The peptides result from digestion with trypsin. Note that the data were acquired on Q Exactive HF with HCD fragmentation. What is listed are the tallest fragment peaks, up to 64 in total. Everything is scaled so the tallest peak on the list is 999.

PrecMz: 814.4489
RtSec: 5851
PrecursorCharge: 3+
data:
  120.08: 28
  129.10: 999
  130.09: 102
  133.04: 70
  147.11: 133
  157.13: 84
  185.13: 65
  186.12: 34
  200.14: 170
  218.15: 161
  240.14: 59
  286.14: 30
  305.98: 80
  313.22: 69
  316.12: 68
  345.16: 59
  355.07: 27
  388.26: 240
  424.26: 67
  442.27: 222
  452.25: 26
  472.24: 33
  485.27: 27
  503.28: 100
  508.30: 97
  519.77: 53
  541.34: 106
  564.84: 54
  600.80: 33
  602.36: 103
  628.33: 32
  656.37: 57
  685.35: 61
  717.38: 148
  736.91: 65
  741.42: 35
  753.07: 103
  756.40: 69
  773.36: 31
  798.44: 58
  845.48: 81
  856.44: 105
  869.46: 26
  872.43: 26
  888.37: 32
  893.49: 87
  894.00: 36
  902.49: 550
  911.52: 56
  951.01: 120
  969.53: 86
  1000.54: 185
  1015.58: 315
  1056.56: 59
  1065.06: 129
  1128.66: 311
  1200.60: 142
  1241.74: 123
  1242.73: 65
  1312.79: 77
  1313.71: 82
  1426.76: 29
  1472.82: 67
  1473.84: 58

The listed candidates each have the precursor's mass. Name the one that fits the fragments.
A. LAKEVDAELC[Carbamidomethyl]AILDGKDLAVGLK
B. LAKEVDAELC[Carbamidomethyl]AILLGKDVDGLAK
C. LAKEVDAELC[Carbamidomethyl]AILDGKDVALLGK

The answer is B, LAKEVDAELC[Carbamidomethyl]AILLGKDVDGLAK. The matched b and y ions number 24 for A, 31 for B and 24 for C.

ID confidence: 0.99
Peak assignments: {"y1-H2O": 129.10, "y1-NH3": 130.09, "immonium C(cam)": 133.04, "y1": 147.11, "a2": 157.13, "b2": 185.13, "internal GK": 186.12, "y2-H2O": 200.14, "y2": 218.15, "internal VDA": 286.14, "b3": 313.22, "internal DAE": 316.12, "internal LC[Carbamidomethyl]A": 345.16, "y4": 388.26, "b4-H2O": 424.26, "b4": 442.27, "internal KEVD": 472.24, "b9 2+": 485.27, "y5": 503.28, "y10 2+": 508.30, "b5": 541.34, "y11 2+": 564.84, "b11 2+": 600.80, "y6": 602.36, "b6": 656.37, "y7": 717.38, "y14 2+": 736.91, "y21 3+": 753.07, "y8": 845.48, "b8": 856.44, "y17 2+": 893.49, "y9": 902.49, "y18 2+": 951.01, "b9": 969.53, "y19 2+": 1000.54, "y10": 1015.58, "y20 2+": 1065.06, "y11": 1128.66, "b11": 1200.60, "y12": 1241.74, "y13": 1312.79, "b13": 1426.76, "y14": 1472.82}